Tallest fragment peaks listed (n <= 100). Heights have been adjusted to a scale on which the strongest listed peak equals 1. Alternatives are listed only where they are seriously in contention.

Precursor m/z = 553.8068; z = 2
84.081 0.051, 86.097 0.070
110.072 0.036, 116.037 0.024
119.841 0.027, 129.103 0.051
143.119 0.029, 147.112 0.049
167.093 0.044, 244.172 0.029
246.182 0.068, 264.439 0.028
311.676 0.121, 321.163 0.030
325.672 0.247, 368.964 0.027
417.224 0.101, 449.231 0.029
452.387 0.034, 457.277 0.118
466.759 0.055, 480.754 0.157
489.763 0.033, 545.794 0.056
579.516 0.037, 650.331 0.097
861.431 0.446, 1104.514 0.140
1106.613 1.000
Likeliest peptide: [Carbamidomethyl]-LRGEHPNVK [unlikely, 15%]; else LRGEH[Carbamidomethyl]PNVK [unlikely, 10%]; else LRGE[Carbamidomethyl]HPNVK [unlikely, 10%]
The peaks do not settle the modification site.
Fragment matches (first sequence):
84.08  immonium K-NH3
86.10  immonium L/I
110.07  immonium H
129.10  y1-H2O
143.12  a1
147.11  y1
246.18  y2
325.67  b5²⁺
457.28  y4
480.75  b8²⁺
650.33  b5
861.43  b7
1106.61  parent

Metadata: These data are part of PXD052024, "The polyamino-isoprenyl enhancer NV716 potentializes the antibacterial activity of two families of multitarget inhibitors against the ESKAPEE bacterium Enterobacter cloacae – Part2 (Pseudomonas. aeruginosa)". Species: Pseudomonas aeruginosa BWHPSA046. The sample: strain: PAO1; material: total cell lysate; extract: streptavidin enrichment of desthiobiotin-clicked proteins. The peptides result from digestion with trypsin. Measurements were performed with Q Exactive Plus as the instrument. Fragment peaks have been charge-reduced to 1+ wherever their charge could be determined.